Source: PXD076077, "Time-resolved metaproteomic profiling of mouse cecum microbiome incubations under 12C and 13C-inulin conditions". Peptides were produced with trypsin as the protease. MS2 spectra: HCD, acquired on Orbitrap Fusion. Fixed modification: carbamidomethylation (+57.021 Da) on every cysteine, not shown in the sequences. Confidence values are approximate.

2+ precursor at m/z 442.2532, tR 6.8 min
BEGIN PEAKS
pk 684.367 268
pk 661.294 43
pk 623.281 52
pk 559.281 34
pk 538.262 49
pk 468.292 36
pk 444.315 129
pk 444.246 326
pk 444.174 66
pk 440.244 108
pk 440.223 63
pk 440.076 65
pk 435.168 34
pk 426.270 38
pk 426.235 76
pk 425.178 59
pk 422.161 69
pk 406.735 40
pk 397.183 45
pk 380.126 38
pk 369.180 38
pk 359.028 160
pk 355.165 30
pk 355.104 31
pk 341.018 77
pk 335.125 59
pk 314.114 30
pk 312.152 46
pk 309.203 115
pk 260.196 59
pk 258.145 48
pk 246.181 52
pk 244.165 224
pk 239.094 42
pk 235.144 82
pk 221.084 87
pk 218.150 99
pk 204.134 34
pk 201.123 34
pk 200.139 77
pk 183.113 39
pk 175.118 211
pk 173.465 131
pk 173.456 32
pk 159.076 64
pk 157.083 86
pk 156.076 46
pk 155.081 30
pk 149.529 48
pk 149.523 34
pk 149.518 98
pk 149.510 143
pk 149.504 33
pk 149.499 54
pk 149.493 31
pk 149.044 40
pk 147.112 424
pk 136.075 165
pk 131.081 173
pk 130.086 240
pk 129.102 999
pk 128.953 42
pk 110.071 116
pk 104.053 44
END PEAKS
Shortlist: none found
Measured neutral mass: 882.492 Da